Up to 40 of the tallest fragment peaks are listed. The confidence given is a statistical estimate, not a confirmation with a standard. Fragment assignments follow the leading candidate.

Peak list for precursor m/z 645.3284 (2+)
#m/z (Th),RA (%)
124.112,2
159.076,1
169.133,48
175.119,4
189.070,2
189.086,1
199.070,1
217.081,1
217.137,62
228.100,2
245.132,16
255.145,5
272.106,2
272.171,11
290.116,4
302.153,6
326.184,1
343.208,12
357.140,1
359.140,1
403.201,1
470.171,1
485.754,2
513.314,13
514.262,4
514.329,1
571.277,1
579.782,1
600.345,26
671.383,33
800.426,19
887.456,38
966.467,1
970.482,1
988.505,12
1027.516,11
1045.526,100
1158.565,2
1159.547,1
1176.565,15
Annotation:
  175.119 y1
  272.171 y2
  343.208 y3
  513.314 y5
  600.345 y6
  671.383 y7
  800.426 y8
  887.456 y9
  988.505 y10
  1045.526 y11
  1176.565 y12
  245.132 b2
  302.153 b3
  403.201 b4
  255.145 y2-NH3
  326.184 y3-NH3
  485.754 y10-H2O^2
  1027.516 y11-H2O
  514.262 y11-H2O^2
  1158.565 y12-H2O
  1159.547 y12-NH3
  579.782 y12-H2O^2
  217.137 a2
  159.076 int GT
  189.070 int MG
  189.086 int TS
  199.070 int SE-H2O
  217.081 int SE
  272.106 int MGT-H2O
  290.116 int MGT
Sequence: IMGTSEASGLAPR (secure)
Mods: none
Mass error: -1.8 ppm
Matched intensity: 87%
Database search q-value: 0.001
Residues the ladder does not order: G9-L10

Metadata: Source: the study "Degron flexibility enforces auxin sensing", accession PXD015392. The biological material was derived from Arabidopsis thaliana. In vitro reconstitution of auxin-triggered, SCF-TIR1-dependent ubiquitylation of the Arabidopsis AUX/IAA proteins IAA7 and IAA12, analysed by LC-MS to map ubiquitylated lysines. Related experiments use DSBU crosslinking mass spectrometry of TIR1-AUX/IAA complexes with and without auxin. The proteins were cleaved with trypsin. Tandem mass spectra were obtained on Q Exactive Plus.